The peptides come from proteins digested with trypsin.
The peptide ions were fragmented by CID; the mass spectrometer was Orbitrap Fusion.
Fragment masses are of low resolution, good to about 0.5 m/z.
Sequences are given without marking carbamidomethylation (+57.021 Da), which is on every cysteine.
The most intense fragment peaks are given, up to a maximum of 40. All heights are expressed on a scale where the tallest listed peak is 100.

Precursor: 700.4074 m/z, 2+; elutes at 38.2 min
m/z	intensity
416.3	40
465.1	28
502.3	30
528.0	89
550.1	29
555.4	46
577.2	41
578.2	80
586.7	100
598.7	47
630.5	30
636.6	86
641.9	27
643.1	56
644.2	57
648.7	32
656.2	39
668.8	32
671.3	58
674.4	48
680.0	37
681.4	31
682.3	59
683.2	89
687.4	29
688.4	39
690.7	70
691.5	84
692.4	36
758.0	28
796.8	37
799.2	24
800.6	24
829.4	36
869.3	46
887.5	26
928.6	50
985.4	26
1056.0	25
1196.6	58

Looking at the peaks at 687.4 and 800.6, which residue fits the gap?
The residue matching the gap of 113.2 is leucine or isoleucine (L/I), residue mass 113.1.

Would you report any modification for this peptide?
Nope.

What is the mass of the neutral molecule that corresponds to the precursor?
In daltons, 1398.800, from (m/z − 1.00728) × 2.

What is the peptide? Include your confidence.
IDQDKIRDVIGK
Est. probability: 99%

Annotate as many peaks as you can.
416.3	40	y4
465.1	28	y8²⁺
502.3	30	n/a
528.0	89	n/a
550.1	29	n/a
555.4	46	n/a
577.2	41	n/a
578.2	80	n/a
586.7	100	n/a
598.7	47	n/a
630.5	30	n/a
636.6	86	n/a
641.9	27	n/a
643.1	56	n/a
644.2	57	n/a
648.7	32	n/a
656.2	39	n/a
668.8	32	n/a
671.3	58	n/a
674.4	48	n/a
680.0	37	n/a
681.4	31	n/a
682.3	59	n/a
683.2	89	n/a
687.4	29	y6
688.4	39	n/a
690.7	70	n/a
691.5	84	precursor-H2O²⁺
692.4	36	n/a
758.0	28	n/a
796.8	37	n/a
799.2	24	n/a
800.6	24	y7
829.4	36	n/a
869.3	46	b7
887.5	26	n/a
928.6	50	y8
985.4	26	n/a
1056.0	25	n/a
1196.6	58	b10

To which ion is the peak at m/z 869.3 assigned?
The identity of the m/z 869.3 peak is b7: the first 7 residues (IDQDKIR), charge 1+.

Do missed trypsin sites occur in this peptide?
Cleavage did not occur after K5 and R7; the total is 2.